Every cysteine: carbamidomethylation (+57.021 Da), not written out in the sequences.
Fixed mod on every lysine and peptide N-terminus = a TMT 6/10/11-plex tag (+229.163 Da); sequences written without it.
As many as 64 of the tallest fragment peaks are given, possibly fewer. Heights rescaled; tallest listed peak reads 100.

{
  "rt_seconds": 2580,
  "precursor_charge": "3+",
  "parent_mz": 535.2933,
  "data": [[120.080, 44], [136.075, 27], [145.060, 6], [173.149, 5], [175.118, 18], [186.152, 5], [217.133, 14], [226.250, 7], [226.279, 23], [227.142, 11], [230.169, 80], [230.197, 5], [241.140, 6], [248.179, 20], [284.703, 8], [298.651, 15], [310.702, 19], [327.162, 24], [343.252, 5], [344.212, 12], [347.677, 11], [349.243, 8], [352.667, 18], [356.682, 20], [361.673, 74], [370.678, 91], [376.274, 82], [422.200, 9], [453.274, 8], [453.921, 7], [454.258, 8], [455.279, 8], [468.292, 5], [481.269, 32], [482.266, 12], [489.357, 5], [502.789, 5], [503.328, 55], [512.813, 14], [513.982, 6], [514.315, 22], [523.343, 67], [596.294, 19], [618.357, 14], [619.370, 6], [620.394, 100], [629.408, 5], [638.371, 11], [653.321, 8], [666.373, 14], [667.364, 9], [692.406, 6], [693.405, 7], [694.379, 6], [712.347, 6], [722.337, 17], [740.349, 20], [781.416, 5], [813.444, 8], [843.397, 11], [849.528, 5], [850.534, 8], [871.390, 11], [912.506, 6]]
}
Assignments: 120.080 immonium F | 145.060 internal-GS | 230.169 tag ion | 241.140 b2++ | 298.651 b3++ | 310.702 y3++ | 327.162 b4++ | 344.212 b1 | 361.673 b5-H2O++ | 370.678 b5++ | 376.274 y1 | 453.274 a2 | 481.269 b2 | 523.343 y2 | 596.294 b3 | 620.394 y3 | 653.321 b4 | 722.337 b5-H2O | 740.349 b5 | 843.397 a6 | 871.390 b6
Top candidate: NHN[Deamidated]GSMLPFK
Match confidence: secure
Modifications: deamidation on N3 | Theoretical neutral mass: 1602.8594 Da | Share of listed intensity explained: 61% | Bond coverage: 9 of 9 | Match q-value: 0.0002 | Protein match: 1-acyl-sn-glycerol-3-phosphate acyltransferase alpha (AGPAT1, Q99943) | Protein positions: 182-191 | Measured neutral mass: 1602.858 Da | Stretches of unproven order: none

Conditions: Biological source: Homo sapiens. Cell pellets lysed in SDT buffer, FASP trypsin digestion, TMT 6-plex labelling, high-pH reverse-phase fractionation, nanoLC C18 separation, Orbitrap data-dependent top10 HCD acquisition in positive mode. Recorded for this sample: strain: SaOS-2; material: osteosarcoma cells; tmt mix: MST4 overexpression and empty vector control, three replicates each. Proteolytic enzyme: trypsin. MS2 spectra: HCD, acquired on Orbitrap Fusion.